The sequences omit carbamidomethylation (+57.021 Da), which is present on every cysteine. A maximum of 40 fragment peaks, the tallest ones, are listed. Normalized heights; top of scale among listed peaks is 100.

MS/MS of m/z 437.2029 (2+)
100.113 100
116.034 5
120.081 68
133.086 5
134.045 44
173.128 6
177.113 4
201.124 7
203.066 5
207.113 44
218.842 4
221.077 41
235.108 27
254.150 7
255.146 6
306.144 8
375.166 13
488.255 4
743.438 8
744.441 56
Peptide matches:
#1 SFASLFSD (confidence 0.95)
Theoretical neutral mass: 872.3916 Da
Precursor mass error: -0.4 ppm
Backbone bonds with an ion: 4 of 7
Order not shown by the fragments: S1-F2, S4-F6
Interpreted peaks: y1-18 (116.03), immonium F (120.08), y1 (134.05), SL-28 internal (173.13), SL internal (201.12), y2-18 (203.07), a2 (207.11), y2 (221.08), b2 (235.11), b3 (306.14), b4-18 (375.17), b5-18 (488.26)

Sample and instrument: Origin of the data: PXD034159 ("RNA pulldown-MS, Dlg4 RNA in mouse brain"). The analysed material came from Mus musculus. The study aims to find brain RNA-binding proteins that prefer m6A-modified RNA. Biotinylated RNA baits from a known m6A site in the Dlg4 (PSD-95) mRNA 3'-UTR, carrying m6A or unmodified A, were used for pulldowns from mouse brain lysate. Enrichment was compared against the A-RNA and no-RNA pulldowns. The sample: material: brain lysate; extract: RNA pulldown eluate (biotin elution). Proteins were proteolysed with trypsin. Note that the instrument was Q Exactive HF.